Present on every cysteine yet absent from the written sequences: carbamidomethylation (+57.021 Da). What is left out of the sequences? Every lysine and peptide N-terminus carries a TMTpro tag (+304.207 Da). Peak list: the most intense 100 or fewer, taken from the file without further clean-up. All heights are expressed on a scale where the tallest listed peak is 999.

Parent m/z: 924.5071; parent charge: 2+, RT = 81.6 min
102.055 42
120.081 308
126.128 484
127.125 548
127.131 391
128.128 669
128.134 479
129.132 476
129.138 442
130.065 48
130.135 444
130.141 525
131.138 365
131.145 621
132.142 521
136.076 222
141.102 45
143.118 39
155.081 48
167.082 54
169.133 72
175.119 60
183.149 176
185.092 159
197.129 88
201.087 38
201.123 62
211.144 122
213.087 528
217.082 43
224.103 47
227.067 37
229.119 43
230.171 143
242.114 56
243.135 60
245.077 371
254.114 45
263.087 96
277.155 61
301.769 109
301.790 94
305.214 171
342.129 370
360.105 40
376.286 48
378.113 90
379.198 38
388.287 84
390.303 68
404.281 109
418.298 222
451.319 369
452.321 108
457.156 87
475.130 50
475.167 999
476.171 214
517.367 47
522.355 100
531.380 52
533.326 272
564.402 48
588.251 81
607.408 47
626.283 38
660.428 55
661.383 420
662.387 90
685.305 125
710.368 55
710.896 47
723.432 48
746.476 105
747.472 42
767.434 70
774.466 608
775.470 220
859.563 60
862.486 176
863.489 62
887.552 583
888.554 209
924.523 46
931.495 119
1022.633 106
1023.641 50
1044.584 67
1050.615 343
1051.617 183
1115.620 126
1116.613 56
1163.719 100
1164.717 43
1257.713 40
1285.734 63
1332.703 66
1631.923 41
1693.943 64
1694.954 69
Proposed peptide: LDQLIYIPLPDED
Match probability: 0.99
Chemical formula: C79[13C]7H135N15[15N]2O27
Theoretical neutral mass: 1846.9889 Da
Matched intensity: 76%
Precursor neutral mass: 1847.000 Da
Residues whose order the peaks leave open: E12-D13
Ion assignments: 102.06 (imm. E) | 126.13 (tag reporter) | 127.13 (tag reporter) | 127.13 (tag reporter) | 128.13 (tag reporter) | 128.13 (tag reporter) | 129.13 (tag reporter) | 129.14 (tag reporter) | 130.14 (tag reporter) | 130.14 (tag reporter) | 131.14 (tag reporter) | 131.15 (tag reporter) | 132.14 (tag reporter) | 136.08 (imm. Y) | 183.15 (internal IP-CO) | 185.09 (internal PD-CO) | 211.14 (internal IP) | 213.09 (internal PD) | 245.08 (y2-H2O) | 263.09 (y2) | 277.16 (internal IY) | 305.21 (whole tag) | 342.13 (internal PDE) | 360.11 (y3-H2O) | 378.11 (y3) | 390.30 (a1) | 418.30 (b1) | 457.16 (y4-H2O) | 475.17 (y4) | 476.17 (y4 isotope) | 533.33 (b2) | 588.25 (y5) | 661.38 (b3) | 662.39 (b3 isotope) | 685.31 (y6) | 746.48 (a4) | 774.47 (b4) | 775.47 (b4 isotope) | 859.56 (a5) | 887.55 (b5) | 888.55 (b5 isotope) | 1050.62 (b6) | 1051.62 (b6 isotope)

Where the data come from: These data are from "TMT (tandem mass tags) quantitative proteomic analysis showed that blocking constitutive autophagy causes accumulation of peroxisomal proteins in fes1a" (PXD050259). In terms of species, the sample is from Arabidopsis thaliana. Sample details: material: seedlings; medium: MS solid medium. Digestion of the proteins employed trypsin. Spectra were recorded on Q Exactive HF using HCD fragmentation.